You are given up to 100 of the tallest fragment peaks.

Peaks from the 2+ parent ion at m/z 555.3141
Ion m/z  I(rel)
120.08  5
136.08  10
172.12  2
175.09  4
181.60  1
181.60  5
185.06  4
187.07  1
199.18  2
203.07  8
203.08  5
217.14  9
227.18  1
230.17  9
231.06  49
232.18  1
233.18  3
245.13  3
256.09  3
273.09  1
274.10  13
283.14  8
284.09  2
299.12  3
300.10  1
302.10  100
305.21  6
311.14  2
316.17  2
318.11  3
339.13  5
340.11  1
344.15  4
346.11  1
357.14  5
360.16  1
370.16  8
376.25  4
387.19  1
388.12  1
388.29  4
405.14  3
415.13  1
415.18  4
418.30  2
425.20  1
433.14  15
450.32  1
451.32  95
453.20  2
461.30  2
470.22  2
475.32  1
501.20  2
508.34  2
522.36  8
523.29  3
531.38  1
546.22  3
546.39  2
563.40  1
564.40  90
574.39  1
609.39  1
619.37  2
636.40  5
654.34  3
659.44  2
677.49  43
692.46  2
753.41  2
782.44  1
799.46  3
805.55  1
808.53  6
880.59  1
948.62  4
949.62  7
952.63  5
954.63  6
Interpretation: DDAMLLK(tmtpro)
Chance of being right: 0.95
Formula: C42[13C]7H85N9[15N]2O15S
Calculated mass: 1108.6123 Da
Mass error: +1.2 ppm
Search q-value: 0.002
Precursor neutral mass: 1108.614 Da
Assigned peaks:
175.09	internal AM-CO
187.07	internal DA
199.18	internal LL-CO
203.07	a2
203.08	internal AM
217.14	internal ML-CO
227.18	internal LL
231.06	b2
245.13	internal ML
274.10	a3
284.09	b3-H2O
302.10	b3
305.21	tag ion
316.17	internal AML
318.11	internal DAM
405.14	a4
415.13	b4-H2O
433.14	b4
451.32	y1
546.22	b5
546.39	y2-H2O
564.40	y2
677.49	y3
808.53	y4

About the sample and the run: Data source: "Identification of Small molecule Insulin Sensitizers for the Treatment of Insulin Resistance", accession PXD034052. Species sampled: Mus musculus. Recorded for this sample: multiplex: pooled TMTpro-16plex channels of mixed experimental conditions. Digestion was done with trypsin. Fragmentation by HCD; spectra measured on Orbitrap Eclipse.